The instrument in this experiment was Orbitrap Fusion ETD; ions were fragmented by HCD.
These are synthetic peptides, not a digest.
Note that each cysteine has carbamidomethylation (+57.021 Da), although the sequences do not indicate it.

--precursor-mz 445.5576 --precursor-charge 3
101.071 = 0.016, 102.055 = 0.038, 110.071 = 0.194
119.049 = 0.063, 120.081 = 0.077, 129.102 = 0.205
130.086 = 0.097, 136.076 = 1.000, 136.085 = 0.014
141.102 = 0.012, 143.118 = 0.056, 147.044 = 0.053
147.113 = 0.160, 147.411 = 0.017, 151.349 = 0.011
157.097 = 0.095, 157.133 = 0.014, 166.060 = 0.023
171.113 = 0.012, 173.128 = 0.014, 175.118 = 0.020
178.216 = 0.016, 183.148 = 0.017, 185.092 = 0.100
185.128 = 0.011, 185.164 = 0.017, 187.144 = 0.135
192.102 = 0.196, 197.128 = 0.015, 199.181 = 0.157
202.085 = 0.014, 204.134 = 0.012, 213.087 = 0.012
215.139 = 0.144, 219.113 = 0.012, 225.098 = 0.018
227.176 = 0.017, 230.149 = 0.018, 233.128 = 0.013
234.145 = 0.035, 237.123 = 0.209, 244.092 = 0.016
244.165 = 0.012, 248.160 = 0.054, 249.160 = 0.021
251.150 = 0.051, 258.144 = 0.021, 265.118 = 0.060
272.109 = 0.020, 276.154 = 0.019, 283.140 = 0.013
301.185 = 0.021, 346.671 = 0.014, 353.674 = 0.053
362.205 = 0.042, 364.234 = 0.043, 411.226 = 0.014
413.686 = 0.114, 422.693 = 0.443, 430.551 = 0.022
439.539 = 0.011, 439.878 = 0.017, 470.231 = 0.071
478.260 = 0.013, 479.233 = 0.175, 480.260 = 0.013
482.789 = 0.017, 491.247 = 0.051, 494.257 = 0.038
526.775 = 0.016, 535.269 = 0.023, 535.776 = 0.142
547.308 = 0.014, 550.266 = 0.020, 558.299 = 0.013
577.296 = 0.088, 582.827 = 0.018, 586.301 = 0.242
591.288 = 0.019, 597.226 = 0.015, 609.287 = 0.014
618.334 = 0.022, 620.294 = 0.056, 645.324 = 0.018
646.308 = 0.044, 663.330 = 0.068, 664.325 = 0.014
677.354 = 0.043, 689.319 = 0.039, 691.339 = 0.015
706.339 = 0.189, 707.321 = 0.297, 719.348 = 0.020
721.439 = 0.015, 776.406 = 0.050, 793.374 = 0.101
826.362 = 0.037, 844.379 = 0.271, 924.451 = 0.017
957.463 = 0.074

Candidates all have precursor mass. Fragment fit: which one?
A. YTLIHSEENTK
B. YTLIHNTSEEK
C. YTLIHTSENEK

Answer: A, YTLIHSEENTK. How many b and y ions match? 13 for A, 10 for B and 10 for C.

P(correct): 0.99
Interpreted peaks:
- imm(E), 102.055
- imm(H), 110.071
- y1-H2O, 129.102
- y1-NH3, 130.086
- imm(Y), 136.076
- y1, 147.113
- internal TL-CO, 187.144
- internal TL-H2O, 197.128
- internal LI-CO, 199.181
- internal TL, 215.139
- internal HS, 225.098
- internal LI, 227.176
- y2-H2O, 230.149
- a2, 237.123
- internal EN, 244.092
- y2, 248.160
- y2 iso1, 249.160
- internal IH, 251.150
- b2, 265.118
- y3, 362.205
- internal LIH, 364.234
- y7-H2O++, 413.686
- y7++, 422.693
- prec-NH3+++, 439.878
- y8-H2O++, 470.231
- y8++, 479.233
- y4, 491.247
- y9-H2O++, 526.775
- y9++, 535.776
- y10-H2O++, 577.296
- y10++, 586.301
- y5, 620.294
- y6, 707.321
- y7-H2O, 826.362
- y7, 844.379
- y8, 957.463